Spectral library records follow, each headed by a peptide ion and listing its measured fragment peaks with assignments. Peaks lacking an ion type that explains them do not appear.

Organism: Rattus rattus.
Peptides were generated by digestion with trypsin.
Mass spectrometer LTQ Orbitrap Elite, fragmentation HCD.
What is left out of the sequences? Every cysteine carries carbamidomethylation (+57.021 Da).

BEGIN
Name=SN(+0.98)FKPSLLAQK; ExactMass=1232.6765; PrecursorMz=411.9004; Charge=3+
m/z | intensité | attribution
173.129 | 3 | SL-CO internal
200.103 | 10 | AQ internal
201.124 | 3 | SL internal
203.067 | 15 | b2
235.108 | 14 | N(+0.98)F-CO internal
257.161 | 12 | y2-H2O
258.145 | 18 | y2-NH3
263.104 | 2 | N(+0.98)F internal
275.172 | 14 | y2
276.171 | 17 | FK internal
280.167 | 2 | PSL-H2O internal
298.176 | 7 | PSL internal
313.187 | 6 | KPS internal
322.140 | 6 | a3
329.180 | 3 | y3-NH3
346.209 | 53 | y3
350.135 | 3 | b3
391.198 | 4 | N(+0.98)FK internal
426.271 | 3 | KPSL internal
442.784 | 4 | y8++
459.293 | 42 | y4
478.226 | 4 | b4
482.297 | 6 | PSLLA internal
557.271 | 2 | b5-H2O
572.377 | 8 | y5
573.830 | 4 | y10++
575.284 | 3 | b5
610.358 | 4 | PSLLAQ internal
644.303 | 9 | b6-H2O
659.410 | 9 | y6
662.314 | 15 | b6
738.450 | 7 | y7-H2O
756.461 | 100 | y7
775.399 | 20 | b7
884.556 | 6 | y8
END
Match probability: 0.99